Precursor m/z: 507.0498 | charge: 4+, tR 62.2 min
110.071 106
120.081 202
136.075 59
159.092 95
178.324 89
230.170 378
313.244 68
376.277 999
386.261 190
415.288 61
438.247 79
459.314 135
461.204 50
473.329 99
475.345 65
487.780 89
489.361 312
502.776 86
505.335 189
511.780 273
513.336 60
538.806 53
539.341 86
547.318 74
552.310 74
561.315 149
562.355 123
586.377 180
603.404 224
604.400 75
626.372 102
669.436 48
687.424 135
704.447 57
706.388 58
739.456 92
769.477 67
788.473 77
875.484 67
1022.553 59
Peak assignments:
y1: 376.277
y2: 489.361
y3: 603.404
y4: 704.447
b2: 505.335
b3: 562.355
b7: 1022.553
b7^2: 511.780
b8^2: 561.315
y3-NH3: 586.377
y4-NH3: 687.424
b5-H2O: 788.473
b7-H2O^2: 502.776
b8-H2O^2: 552.310
internal K(tmt)G: 415.288
internal PFTD: 461.204
Imm-F: 120.081
cleaved tag: 230.170
Leading candidate: FK(tmt)GPFTDVVTTNLK(tmt) [99%]
Formula: C89[13C]8H155N19[15N]2O25 | Calculated mass: 2024.1712 Da | Error: -0.5 ppm | Explained intensity: 66% | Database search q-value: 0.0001 | Protein: Vesicle-associated membrane protein-associated protein A (VAPA, Q9P0L0) | Protein positions: 25-38 | Observed mass: 2024.170 Da | Order not fixed by the main ion series: F1-K2, P4-D7, V9-T10

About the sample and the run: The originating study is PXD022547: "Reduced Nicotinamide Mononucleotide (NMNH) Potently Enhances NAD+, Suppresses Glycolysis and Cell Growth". The sample derives from Homo sapiens. Experimental condition: material: cultured cells. The protease here was trypsin. For these measurements the instrument was Orbitrap Fusion Lumos and fragmentation was done by HCD.